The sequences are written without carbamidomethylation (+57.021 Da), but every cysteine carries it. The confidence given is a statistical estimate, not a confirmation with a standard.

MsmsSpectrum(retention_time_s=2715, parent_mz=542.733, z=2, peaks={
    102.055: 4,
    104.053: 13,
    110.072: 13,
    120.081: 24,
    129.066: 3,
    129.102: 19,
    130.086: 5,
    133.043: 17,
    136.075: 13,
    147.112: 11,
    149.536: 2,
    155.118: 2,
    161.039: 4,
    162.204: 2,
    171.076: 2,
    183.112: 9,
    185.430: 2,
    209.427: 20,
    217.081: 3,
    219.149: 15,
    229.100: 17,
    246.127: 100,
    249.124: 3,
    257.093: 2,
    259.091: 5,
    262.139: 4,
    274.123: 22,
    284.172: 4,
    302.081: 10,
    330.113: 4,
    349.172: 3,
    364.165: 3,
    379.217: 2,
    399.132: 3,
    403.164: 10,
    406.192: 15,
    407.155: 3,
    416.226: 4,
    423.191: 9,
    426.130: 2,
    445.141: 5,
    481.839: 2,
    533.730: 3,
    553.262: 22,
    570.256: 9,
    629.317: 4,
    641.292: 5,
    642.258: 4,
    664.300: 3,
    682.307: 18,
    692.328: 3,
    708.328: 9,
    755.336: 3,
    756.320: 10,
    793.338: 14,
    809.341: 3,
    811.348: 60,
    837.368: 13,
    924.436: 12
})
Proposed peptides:
  CLEEFGSDK, near certain
PTMs: only the fixed ones
Calculated monoisotopic mass: 1083.4543 Da
Species: Arabidopsis thaliana
Neutral mass: 1083.451 Da
Fragment matches: 102.055 imm(E) | 120.081 imm(F) | 129.102 y1-H2O | 130.086 y1-NH3 | 133.043 a1 | 147.112 y1 | 246.127 a2 | 259.091 EE internal | 262.139 y2 | 274.123 b2 | 349.172 y3 | 403.164 b3 | 406.192 y4 | 407.155 FGSD internal | 533.730 precursor-H2O^2+ | 553.262 y5 | 664.300 y6-H2O | 682.307 y6 | 793.338 y7-H2O | 811.348 y7 | 924.436 y8

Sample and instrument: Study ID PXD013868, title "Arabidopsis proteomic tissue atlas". Sample species: Arabidopsis thaliana. Conditions of this sample: strain: Columbia-0; genotype: wild type. enzyme=trypsin. MS/MS on Q Exactive HF, fragmentation by HCD.